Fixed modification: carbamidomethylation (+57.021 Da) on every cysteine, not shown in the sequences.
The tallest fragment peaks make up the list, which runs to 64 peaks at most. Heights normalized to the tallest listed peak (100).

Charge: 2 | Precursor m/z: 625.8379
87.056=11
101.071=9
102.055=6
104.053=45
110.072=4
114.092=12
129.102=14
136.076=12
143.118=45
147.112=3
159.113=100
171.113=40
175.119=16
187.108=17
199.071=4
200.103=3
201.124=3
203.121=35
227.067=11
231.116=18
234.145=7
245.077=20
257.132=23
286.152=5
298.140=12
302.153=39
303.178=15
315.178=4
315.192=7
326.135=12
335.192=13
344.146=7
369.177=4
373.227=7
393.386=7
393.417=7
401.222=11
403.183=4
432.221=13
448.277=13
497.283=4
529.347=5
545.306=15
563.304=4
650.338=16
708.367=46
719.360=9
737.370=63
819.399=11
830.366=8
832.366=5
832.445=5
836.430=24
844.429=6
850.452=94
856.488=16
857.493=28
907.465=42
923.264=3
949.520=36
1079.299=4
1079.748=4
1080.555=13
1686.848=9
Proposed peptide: AVMVISSDLTSK 0.99
PTMs: none; Molecular formula: C53H95N13O19S; Theoretical neutral mass: 1249.6588 Da; Mass error: +2.0 ppm; Bond coverage: 10 of 11; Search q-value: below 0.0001; Stretches of unproven order: A1-V2
Peak assignments:
87.056=11 "?"
101.071=9 "?"
102.055=6 "?"
104.053=45 "immonium M"
110.072=4 "?"
114.092=12 "?"
129.102=14 "y1-H2O"
136.076=12 "?"
143.118=45 "a2"
147.112=3 "y1"
159.113=100 "?"
171.113=40 "b2"
175.119=16 "?"
187.108=17 "?"
199.071=4 "?"
200.103=3 "?"
201.124=3 "int IS"
203.121=35 "int VM-CO"
227.067=11 "?"
231.116=18 "int VM"
234.145=7 "y2"
245.077=20 "?"
257.132=23 "?"
286.152=5 "?"
298.140=12 "?"
302.153=39 "b3"
303.178=15 "?"
315.178=4 "?"
315.192=7 "?"
326.135=12 "?"
335.192=13 "y3"
344.146=7 "?"
369.177=4 "?"
373.227=7 "a4"
393.386=7 "?"
393.417=7 "?"
401.222=11 "b4"
403.183=4 "int ISSD"
432.221=13 "?"
448.277=13 "y4"
497.283=4 "?"
529.347=5 "?"
545.306=15 "?"
563.304=4 "y5"
650.338=16 "y6"
708.367=46 "?"
719.360=9 "y7-H2O"
737.370=63 "y7"
819.399=11 "?"
830.366=8 "?"
832.366=5 "?"
832.445=5 "y8-H2O"
836.430=24 "?"
844.429=6 "?"
850.452=94 "y8"
856.488=16 "?"
857.493=28 "?"
907.465=42 "?"
923.264=3 "?"
949.520=36 "y9"
1079.299=4 "?"
1079.748=4 "?"
1080.555=13 "y10"
1686.848=9 "?"
Probable co-eluting peptide: EDVAQYIEQR, 2+, precursor 625.81. Ions: 175.119 [y1] | 245.077 [b2] | 303.178 [y2] | 344.146 [b3] | 432.221 [y3] | 545.306 [y4] | 708.367 [y5] | 836.430 [y6] | 907.465 [y7]

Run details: The sample comes from Schistosoma mansoni. The sample: material: esophageal fragment; time: adult, 45 days after mouse infection. Enzyme: trypsin.